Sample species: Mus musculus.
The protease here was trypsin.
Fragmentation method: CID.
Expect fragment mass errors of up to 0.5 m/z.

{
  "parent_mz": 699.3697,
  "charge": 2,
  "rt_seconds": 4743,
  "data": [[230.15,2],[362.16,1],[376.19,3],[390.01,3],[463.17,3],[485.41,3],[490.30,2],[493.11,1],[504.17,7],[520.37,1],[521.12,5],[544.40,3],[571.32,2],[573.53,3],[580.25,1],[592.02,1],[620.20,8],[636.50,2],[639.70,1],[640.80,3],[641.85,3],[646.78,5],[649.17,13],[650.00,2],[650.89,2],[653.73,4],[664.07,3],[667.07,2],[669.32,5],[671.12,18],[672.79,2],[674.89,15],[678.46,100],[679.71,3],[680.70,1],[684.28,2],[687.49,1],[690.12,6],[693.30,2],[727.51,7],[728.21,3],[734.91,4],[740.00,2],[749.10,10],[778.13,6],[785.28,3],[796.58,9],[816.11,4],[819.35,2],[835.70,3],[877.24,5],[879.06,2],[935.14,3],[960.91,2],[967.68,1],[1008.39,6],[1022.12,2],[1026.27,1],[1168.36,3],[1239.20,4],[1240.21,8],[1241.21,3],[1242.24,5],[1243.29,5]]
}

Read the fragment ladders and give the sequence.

The precursor's neutral mass is 1396.725 Da, given m/z 699.3697 and charge 2+.

y ladder (C-terminus first), start = water + proton (19.018):
y1 376.19: +357.17 = K(+229.16)
y2 463.17: +86.98 = S
y3 649.17: +186.00 = W
y4 778.13: +128.96 = E
y5 877.24: +99.11 = V
y6 1008.39: +131.15 = M
What remains between the final y ion and the whole peptide (MH+)? 389.34 = C(+57.02) with the terminal +229.16

b ions read from the N-terminal end; the starting point is a proton (1.007):
b1 390.01: +389.00 = C(+57.02) with the terminal +229.16
b2 521.12: +131.11 = M
b3 620.20: +99.08 = V
b4 749.10: +128.90 = E
b5 935.14: +186.04 = W
Spacing between the final b ion and MH+ minus water: 444.58 = a gap that may be K(+229.16) + S (this step gives no order)

The matched peptide is [TMT6plex]-C[Carbamidomethyl]MVEWSK[TMT6plex], calculated mass 1396.725 Da.

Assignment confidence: 99%
What each peak is:
376.19 → y1
390.01 → b1
463.17 → y2
521.12 → b2
620.20 → b3
649.17 → y3
650.00 → y3 13C
749.10 → b4
778.13 → y4
877.24 → y5
935.14 → b5
1008.39 → y6